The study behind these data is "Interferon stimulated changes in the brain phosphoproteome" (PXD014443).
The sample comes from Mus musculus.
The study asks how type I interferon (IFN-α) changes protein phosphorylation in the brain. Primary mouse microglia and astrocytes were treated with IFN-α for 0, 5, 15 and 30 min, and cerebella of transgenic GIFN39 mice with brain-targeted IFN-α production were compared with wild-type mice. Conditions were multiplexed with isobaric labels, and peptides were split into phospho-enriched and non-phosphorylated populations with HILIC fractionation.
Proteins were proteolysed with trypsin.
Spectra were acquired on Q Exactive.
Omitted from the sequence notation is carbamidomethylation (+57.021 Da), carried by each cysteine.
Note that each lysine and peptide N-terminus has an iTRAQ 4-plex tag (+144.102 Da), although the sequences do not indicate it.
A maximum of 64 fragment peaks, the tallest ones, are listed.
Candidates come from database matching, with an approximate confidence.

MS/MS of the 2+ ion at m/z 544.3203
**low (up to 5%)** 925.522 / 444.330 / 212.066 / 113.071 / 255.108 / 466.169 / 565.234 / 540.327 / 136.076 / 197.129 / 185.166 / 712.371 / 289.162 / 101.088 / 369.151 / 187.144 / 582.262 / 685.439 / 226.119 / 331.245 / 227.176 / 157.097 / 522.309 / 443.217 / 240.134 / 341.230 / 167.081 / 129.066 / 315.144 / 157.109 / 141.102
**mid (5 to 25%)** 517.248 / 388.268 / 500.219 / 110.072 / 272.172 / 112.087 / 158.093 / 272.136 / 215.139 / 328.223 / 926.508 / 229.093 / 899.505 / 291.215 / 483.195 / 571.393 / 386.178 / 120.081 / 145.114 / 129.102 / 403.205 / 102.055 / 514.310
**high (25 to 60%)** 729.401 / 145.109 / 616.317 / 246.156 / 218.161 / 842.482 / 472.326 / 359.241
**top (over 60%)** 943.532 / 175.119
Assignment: TLLVNNNR (99%)
Modified residues: only the fixed ones | Calculated monoisotopic mass: 1086.6267 Da | Precursor mass error: -0.6 ppm | Cleavages seen: 7 of 7 | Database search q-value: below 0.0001 | Residues the ladder does not order: none
Labelled peaks: 112.087 immonium R-NH3; 145.109 whole tag; 157.109 y1-H2O; 158.093 y1-NH3; 175.119 y1; 218.161 a1; 227.176 internal LL; 229.093 internal NN; 246.156 b1; 272.136 y2-NH3; 289.162 y2; 331.245 a2; 341.230 b2-H2O; 359.241 b2; 386.178 y3-NH3; 403.205 y3; 444.330 a3; 472.326 b3; 500.219 y4-NH3; 517.248 y4; 571.393 b4; 616.317 y5; 685.439 b5; 712.371 y6-NH3; 729.401 y6; 842.482 y7